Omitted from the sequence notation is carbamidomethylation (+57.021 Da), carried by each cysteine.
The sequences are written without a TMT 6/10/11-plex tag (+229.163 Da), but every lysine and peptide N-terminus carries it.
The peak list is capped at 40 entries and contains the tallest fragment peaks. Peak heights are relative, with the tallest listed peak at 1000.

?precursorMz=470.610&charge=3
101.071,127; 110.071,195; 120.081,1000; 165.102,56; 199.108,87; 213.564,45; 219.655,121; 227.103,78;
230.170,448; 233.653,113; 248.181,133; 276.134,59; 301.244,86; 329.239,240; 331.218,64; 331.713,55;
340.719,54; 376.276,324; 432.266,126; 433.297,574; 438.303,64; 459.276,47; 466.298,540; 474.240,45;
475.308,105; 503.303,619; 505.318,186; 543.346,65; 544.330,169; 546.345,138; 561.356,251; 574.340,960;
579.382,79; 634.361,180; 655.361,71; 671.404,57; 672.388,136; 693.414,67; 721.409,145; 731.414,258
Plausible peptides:
  TTAAFQQGK, very high, 99%
Modifications: only the fixed ones
Molecular formula: C57[13C]8H106N14[15N]2O18
Bond coverage: 8 of 8
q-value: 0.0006
From protein: U1 small nuclear ribonucleoprotein C (SNRPC, P09234)
Fragment assignments:
- immonium Q, 101.071
- immonium F, 120.081
- tag ion, 230.170
- int FQ, 276.134
- b1, 331.218
- y1, 376.276
- b2, 432.266
- y2, 433.297
- a3, 475.308
- b3, 503.303
- y3-H2O, 543.346
- y3-NH3, 544.330
- a4, 546.345
- y3, 561.356
- b4, 574.340
- y4-H2O, 671.404
- y4-NH3, 672.388
- a5, 693.414
- b5, 721.409

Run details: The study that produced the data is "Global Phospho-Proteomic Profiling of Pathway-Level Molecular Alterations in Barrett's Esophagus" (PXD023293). This sample is of Homo sapiens origin. Sample details: material: esophageal biopsy; multiplexed: Barrett's esophagus, paired adjacent normal and non-Barrett's control biopsies. Enzyme: trypsin. The instrument used was Q Exactive HF-X. The peak lists were processed by MaxQuant, which moves fragments of known charge to their 1+ m/z.